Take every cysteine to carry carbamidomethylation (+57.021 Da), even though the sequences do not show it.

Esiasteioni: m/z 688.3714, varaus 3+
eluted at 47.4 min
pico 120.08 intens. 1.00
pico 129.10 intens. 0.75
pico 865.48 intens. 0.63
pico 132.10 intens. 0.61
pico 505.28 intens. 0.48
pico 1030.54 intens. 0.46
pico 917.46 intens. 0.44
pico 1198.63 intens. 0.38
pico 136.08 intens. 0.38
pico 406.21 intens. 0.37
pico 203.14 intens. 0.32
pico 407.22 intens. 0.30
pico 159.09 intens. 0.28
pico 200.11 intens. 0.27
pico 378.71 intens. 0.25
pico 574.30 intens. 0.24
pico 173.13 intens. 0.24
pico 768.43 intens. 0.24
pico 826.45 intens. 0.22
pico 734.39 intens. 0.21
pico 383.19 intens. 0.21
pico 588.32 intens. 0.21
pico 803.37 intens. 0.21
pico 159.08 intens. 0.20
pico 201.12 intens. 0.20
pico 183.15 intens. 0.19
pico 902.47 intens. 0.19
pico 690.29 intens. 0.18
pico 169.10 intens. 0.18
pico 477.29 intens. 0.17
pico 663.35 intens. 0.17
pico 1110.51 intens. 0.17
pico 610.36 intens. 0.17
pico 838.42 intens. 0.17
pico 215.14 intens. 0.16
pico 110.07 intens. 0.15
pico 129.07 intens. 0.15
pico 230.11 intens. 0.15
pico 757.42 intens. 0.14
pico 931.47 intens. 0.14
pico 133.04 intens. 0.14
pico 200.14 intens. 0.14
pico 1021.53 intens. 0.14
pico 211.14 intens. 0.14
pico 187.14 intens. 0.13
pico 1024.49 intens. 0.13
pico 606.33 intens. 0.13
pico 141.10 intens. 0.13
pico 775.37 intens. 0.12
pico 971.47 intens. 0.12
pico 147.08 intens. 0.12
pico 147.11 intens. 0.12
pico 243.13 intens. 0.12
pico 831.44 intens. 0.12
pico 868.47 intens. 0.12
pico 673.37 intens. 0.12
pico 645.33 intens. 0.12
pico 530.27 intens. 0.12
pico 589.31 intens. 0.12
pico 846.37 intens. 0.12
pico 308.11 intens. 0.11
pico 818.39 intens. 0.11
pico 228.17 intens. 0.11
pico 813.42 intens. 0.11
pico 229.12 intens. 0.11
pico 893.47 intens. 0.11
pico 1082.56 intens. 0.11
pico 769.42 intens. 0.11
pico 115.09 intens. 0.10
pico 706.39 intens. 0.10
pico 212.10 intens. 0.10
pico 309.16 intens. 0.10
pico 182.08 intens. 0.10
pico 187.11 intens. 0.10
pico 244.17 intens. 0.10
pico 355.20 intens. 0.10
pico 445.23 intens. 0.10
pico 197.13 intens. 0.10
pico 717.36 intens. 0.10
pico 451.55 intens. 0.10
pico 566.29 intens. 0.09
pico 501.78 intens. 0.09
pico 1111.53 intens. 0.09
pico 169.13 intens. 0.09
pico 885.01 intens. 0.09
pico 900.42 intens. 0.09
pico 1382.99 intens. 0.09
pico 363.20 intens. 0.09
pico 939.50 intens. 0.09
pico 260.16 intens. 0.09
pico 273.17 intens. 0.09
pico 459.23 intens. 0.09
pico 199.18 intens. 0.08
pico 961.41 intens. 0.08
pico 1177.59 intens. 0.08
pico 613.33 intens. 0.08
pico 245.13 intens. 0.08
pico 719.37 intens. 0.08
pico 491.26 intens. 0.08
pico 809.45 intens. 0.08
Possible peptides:
1. VKPEGVFCIPAPPPNVTGAL: 0.99
Modifications: only the fixed ones | Elemental formula: C95H151N23O26S | Monoisotopic mass: 2062.0921 Da | From protein: Valine--tRNA ligase, mitochondrial (VAS1, P07806) | Protein positions: 177-196 | Measured neutral mass: 2062.092 Da | Cleavage: one end was not made by the enzyme | Residues whose order the peaks leave open: V1-K2, P3-V6, P10-A11, P13-T17
Peak assignments: 120.08 is F immonium; 132.10 is y1; 133.04 is C(cam) immonium; 203.14 is y2; 211.14 is b2-17; 212.10 is internal TGA-18; 228.17 is b2; 230.11 is internal TGA; 260.16 is y3; 309.16 is internal PPN; 355.20 is internal KPE; 363.20 is internal PAPP; 383.19 is internal PEGV; 406.21 is internal PPPN; 459.23 is b8^2+; 505.28 is internal PPPNV; 530.27 is internal PEGVF; 566.29 is internal PPNVTG; 574.30 is internal PAPPPN; 606.33 is internal PPPNVT; 610.36 is b6; 757.42 is b7; 768.43 is y8; 865.48 is y9; 893.47 is b17-18^2+; 900.42 is b8-17; 917.46 is b8; 1030.54 is b9; 1198.63 is b11

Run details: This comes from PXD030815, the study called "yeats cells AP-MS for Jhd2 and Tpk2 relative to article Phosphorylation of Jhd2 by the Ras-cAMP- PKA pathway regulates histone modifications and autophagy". The biological material was derived from Saccharomyces cerevisiae. Recorded for this sample: material: affinity-purified protein complexes from cell lysate; medium: YPD rich medium; time: grown to OD600 1.0; extract: anti-FLAG or IgG bead affinity purification, on-bead trypsin digest. Cleavage enzyme: trypsin. Instrument: Q Exactive HF; fragmentation: HCD.